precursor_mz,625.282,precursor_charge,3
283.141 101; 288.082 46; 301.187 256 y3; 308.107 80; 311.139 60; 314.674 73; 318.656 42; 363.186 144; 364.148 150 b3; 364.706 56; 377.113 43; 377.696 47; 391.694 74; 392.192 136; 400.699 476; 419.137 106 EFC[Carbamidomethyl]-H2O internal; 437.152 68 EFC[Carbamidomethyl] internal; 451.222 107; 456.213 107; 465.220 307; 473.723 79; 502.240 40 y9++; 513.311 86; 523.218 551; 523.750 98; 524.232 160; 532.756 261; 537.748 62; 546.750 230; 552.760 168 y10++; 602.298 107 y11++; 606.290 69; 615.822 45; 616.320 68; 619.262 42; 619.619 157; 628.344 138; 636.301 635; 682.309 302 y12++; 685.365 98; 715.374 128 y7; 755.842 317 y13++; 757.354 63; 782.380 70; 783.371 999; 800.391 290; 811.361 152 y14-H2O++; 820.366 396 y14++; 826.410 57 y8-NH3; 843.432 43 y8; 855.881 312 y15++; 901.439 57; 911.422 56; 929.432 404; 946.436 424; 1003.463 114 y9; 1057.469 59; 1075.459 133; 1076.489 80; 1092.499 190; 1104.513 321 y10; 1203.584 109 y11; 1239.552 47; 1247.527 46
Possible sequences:
1. YAEFC[Carbamidomethyl]VTC[Carbamidomethyl]QGNKDGPK, 0.90
Modifications: carbamidomethylation on C5 and carbamidomethylation on C8 | Molecular formula: C79H120N22O27S2 | Intensity explained: 29% | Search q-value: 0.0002 | Species: Myxococcus xanthus | Precursor neutral mass: 1872.824 Da | Residues whose order the peaks leave open: G10-D13, G14-K16

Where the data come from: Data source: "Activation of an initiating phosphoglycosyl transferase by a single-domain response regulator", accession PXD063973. Organism(s): Myxococcus xanthus DK 1622. Sample conditions: strain: DK1622 background; material: cells. Peptides were produced with trypsin as the protease. Instrument: Orbitrap Exploris 480, HCD.